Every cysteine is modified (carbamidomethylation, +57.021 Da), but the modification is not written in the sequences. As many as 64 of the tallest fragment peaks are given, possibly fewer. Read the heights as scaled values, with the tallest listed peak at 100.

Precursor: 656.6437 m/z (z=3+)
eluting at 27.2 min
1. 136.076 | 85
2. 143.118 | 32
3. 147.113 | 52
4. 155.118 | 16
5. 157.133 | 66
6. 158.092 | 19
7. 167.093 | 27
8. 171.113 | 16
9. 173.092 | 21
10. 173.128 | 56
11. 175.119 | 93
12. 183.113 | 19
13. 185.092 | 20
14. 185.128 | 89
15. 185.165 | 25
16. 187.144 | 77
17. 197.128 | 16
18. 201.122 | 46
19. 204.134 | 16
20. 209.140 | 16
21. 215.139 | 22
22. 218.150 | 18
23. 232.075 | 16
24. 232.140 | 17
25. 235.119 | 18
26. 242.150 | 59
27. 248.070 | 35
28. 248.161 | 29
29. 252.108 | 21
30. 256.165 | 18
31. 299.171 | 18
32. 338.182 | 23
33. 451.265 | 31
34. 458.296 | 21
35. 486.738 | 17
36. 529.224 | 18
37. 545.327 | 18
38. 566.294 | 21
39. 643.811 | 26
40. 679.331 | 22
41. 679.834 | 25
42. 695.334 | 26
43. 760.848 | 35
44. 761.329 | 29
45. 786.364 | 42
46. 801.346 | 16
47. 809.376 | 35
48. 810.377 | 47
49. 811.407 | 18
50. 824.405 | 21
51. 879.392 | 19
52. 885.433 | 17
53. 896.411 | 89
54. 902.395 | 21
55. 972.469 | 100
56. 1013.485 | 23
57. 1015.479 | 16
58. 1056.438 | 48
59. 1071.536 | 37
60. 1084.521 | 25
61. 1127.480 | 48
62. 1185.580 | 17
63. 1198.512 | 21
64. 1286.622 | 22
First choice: LSSCYATTASDHESPLTK
Estimated confidence: very likely
Theoretical neutral mass: 1966.8942 Da
Explained intensity: 24%
Backbone bonds with an ion: 10 of 17
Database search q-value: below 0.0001
Species: Phaeodactylum tricornutum
Interpreted peaks: 136.076 Y immonium | 147.113 y1 | 173.128 a2 | 183.113 b2-H2O | 201.122 b2 | 248.161 y2 | 458.296 y4 | 545.327 y5 | 643.811 y12²⁺ | 679.331 y13²⁺ | 679.834 y13²⁺ iso1 | 902.395 b17-H2O²⁺ | 1013.485 y9 | 1084.521 y10 | 1185.580 y11 | 1286.622 y12

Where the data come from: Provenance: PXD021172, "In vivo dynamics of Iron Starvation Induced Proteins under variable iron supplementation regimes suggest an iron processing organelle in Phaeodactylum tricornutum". The sample was prepared from Phaeodactylum tricornutum. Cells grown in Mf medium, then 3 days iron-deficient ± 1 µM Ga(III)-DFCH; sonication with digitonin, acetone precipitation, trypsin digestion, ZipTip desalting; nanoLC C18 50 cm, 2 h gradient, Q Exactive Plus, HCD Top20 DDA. Proteins were subjected to digestion with trypsin. MS used: Q Exactive Plus.